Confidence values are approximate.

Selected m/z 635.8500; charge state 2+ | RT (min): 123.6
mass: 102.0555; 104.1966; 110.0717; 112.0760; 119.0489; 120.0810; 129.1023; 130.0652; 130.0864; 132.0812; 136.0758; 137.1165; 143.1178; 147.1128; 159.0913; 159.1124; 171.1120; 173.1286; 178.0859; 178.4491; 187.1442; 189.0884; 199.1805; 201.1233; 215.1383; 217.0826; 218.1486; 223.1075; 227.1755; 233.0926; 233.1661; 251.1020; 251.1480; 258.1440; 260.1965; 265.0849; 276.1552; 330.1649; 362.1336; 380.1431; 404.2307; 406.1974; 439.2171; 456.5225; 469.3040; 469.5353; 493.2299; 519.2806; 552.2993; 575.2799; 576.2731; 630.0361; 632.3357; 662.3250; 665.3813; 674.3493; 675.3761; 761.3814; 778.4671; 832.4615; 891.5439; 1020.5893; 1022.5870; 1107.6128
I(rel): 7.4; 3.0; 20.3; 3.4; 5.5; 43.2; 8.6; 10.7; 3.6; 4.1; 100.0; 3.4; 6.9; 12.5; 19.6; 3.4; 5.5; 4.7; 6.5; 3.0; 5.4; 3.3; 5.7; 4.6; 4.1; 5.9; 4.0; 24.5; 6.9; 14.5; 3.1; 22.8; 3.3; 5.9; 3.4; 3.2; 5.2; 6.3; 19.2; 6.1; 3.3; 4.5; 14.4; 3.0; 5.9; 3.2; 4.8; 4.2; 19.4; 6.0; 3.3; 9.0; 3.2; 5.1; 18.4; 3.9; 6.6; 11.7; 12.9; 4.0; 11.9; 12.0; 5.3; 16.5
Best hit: YSELIILYEK
Match probability: 99%
Modified residues: none
Elemental formula: C61H95N11O18
Precursor error: -0.2 ppm
Bonds covered: 9 of 9
Protein match: Vam6/Vps39-like protein (VPS39, Q96JC1)
Organism: Homo sapiens
Measured neutral mass: 1269.685 Da
Peak identities: {"Y immonium": 136.08, "a2": 223.11, "b2": 251.10, "y4": 552.30, "b3-H2O": 362.13, "y5": 665.38, "y9": 1107.61, "b2-H2O": 233.09, "y3": 439.22, "y6": 778.47, "y1": 147.11, "y8": 1020.59, "y7": 891.54, "y1-H2O": 129.10, "E immonium": 102.06, "int(LI)": 227.18, "int(SEL)": 330.16, "b3": 380.14, "y2-H2O": 258.14, "int(SE)": 217.08, "int(LI-CO)": 199.18, "y2": 276.16, "b4": 493.23, "int(LYE)": 406.20, "int(ILYE)": 519.28, "b7": 832.46, "y1-NH3": 130.09}

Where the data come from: The sample under study is from Homo sapiens. Recorded for this sample: material: formalin-fixed paraffin-embedded tumor tissue; clinical group: diffuse large B-cell lymphoma; mixed: patient tumor and super-SILAC cell line standard; extract: tryptic peptides, strong anion exchange fractionation. Protein cleavage by trypsin. The method of fragmentation was HCD.